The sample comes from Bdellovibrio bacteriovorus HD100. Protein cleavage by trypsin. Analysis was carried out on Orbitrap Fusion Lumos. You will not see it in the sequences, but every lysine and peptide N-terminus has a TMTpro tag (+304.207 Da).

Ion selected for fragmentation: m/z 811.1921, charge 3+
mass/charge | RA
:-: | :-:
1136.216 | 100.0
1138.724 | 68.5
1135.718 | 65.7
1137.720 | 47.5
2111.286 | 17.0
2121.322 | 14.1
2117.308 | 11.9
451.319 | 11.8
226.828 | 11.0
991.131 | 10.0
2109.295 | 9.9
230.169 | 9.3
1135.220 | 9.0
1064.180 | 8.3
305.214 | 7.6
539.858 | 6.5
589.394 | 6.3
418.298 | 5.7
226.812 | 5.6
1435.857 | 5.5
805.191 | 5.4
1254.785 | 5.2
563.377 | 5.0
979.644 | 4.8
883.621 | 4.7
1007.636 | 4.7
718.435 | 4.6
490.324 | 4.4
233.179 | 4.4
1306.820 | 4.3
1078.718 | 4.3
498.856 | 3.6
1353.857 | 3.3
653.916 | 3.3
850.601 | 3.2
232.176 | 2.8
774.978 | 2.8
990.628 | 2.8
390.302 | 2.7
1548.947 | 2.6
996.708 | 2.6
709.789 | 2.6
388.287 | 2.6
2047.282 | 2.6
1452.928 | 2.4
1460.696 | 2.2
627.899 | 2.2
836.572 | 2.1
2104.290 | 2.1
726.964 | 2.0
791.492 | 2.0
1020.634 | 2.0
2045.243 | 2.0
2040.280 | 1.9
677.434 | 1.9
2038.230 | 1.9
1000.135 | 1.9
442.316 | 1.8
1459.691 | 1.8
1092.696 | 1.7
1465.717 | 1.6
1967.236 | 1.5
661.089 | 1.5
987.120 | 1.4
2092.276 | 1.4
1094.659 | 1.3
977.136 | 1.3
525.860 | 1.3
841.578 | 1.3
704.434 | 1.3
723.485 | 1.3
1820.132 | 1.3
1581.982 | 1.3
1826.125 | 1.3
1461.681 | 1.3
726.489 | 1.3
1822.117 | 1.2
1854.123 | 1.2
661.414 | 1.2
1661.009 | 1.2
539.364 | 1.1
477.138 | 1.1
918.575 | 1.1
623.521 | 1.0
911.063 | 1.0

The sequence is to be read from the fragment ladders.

The precursor at m/z 811.1921, charge 3+, has a neutral mass of 2430.554 Da.

y series, C-terminal end first, starting from the mass of water plus a proton (19.018):
y1 451.319: +432.301 = K(+304.21)
y2 883.621: +432.302 = K(+304.21)
y3 996.708: +113.087 = L/I
y5 1254.785: +258.077 = a gap consistent with E + E
y6 1353.857: +99.072 = V
y7 1452.928: +99.071 = V
y8 1581.982: +129.054 = E
Last y ion to MH+: 849.58 = a gap, perhaps K(+304.21) + L/I, after taking off the terminal +304.21

Beginning at a proton (1.007), read the b ions from the N-terminus:
b1 418.298: +417.291 = L/I with the terminal +304.21
b2 850.601: +432.303 = K(+304.21)
b3 979.644: +129.043 = E
b4 1078.718: +99.074 = V
b6 1306.820: +228.102 = a gap, perhaps D + L/I, or E + V, or M + P, or N + N
b7 1435.857: +129.037 = E
b8 1548.947: +113.090 = L/I
What is left from the last b ion to MH+ less water: 864.60 = a gap consistent with K(+304.21) + K(+304.21)

The complement of y 1254.785 lies 129.04 from b 1306.820: E

LKEVVEELKK is the matched peptide, and its calculated mass is 2430.557 Da. Telling L from I takes more than these masses.

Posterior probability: 99%
Annotation:
451.319: y1
991.131: b9^2+
305.214: intact tag
539.858: b4^2+
589.394: b5^2+
418.298: b1
1435.857: b7
805.191: parent-H2O^3+
1254.785: y5
563.377: y4^2+
979.644: b3
883.621: y2
1007.636: y9^2+
718.435: b7^2+
490.324: b3^2+
1306.820: b6
1078.718: b4
498.856: y3^2+
1353.857: y6
653.916: b6^2+
850.601: b2
774.978: b8^2+
390.302: a1
1548.947: b8
996.708: y3
1452.928: y7
627.899: y5^2+
726.964: y7^2+
791.492: y8^2+
677.434: y6^2+
442.316: y2^2+
1581.982: y8